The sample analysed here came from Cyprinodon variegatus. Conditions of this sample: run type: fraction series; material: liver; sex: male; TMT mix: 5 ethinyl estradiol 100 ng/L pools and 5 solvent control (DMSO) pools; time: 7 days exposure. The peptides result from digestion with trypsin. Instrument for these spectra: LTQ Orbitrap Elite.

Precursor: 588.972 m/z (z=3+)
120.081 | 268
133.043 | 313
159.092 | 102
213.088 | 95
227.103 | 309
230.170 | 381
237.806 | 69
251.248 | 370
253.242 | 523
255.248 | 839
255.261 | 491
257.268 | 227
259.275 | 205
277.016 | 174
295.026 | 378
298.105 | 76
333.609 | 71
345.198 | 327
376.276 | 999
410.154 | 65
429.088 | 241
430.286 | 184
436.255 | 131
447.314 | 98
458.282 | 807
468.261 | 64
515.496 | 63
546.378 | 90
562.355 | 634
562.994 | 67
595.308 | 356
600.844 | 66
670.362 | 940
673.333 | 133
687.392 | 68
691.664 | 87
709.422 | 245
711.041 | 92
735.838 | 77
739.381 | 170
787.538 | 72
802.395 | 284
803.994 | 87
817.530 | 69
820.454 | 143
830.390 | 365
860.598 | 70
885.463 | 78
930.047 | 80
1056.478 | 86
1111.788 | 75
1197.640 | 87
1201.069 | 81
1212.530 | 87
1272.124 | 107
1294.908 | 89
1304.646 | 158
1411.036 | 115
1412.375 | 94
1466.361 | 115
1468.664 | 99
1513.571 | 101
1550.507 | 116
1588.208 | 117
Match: (+229.16)-DLPDC(+57.02)PEFWK(+229.16)
ID confidence: 0.99
PTMs: a TMT 6/10/11-plex tag on the N-terminus, carbamidomethylation on C5 and a TMT 6/10/11-plex tag on K10; Formula: C76[13C]8H123N15[15N]2O22S; Calculated mass: 1763.8958 Da; Share of listed intensity explained: 45%; Bonds covered: 7 of 9; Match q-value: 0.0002; Precursor neutral mass: 1763.894 Da
Interpreted peaks: F immonium = 120.081, C(cam) immonium = 133.043, W immonium = 159.092, whole tag = 230.170, b1 = 345.198, y1 = 376.276, a2 = 430.286, b2 = 458.282, y5 2+ = 468.261, y2 = 562.355, b4 = 670.362, y3 = 709.422, a5 = 802.395, y4-H2O = 820.454, b5 = 830.390, b7 = 1056.478